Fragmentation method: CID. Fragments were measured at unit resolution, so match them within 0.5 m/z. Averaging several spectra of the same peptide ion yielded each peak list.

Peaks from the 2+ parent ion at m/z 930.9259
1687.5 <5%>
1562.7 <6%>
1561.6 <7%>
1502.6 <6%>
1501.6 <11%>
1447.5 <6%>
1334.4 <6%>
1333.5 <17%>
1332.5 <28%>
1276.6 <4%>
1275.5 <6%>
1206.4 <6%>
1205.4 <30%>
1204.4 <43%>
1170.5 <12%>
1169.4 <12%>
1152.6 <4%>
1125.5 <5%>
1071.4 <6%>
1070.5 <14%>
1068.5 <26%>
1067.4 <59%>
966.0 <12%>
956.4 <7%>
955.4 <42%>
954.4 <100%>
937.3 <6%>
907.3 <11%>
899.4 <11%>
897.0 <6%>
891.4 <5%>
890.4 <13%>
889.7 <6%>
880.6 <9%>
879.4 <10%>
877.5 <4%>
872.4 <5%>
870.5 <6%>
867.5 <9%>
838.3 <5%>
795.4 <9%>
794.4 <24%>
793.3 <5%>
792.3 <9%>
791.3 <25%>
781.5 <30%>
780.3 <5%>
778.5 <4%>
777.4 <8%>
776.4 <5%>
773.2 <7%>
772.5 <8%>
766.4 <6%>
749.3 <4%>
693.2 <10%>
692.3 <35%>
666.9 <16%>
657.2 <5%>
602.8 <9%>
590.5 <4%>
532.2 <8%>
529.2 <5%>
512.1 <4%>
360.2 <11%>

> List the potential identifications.
#1 WINDGAHIYVC[Carbamidomethyl]GDANR: 0.99

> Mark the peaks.
y3 360.2
b4-NH3 512.1
b4 529.2
y5 532.2
y10^2+ 602.8
b6 657.2
y12^2+ 666.9
y6 692.3
y6 13C 693.2
a7 766.4
y14-H2O^2+ 772.5
y7-H2O 773.2
b7-H2O 776.4
b7-NH3 777.4
b7-NH3 13C 778.5
y14^2+ 781.5
y7 791.3
y7 13C 792.3
b7 794.4
b7 13C 795.4
a8 879.4
b8-NH3 890.4
b8-NH3 13C 891.4
b8 907.3
y8-NH3 937.3
y8 954.4
y8 13C 955.4
y9 1067.4
y9 13C 1068.5
b9 1070.5
b9 13C 1071.4
b10-NH3 1152.6
b10 1169.4
y10 1204.4
y10 13C 1205.4
y11 1275.5
y11 13C 1276.6
y12 1332.5
y12 13C 1333.5
y13 1447.5
b13 1501.6
b13 13C 1502.6
y14 1561.6
y14 13C 1562.7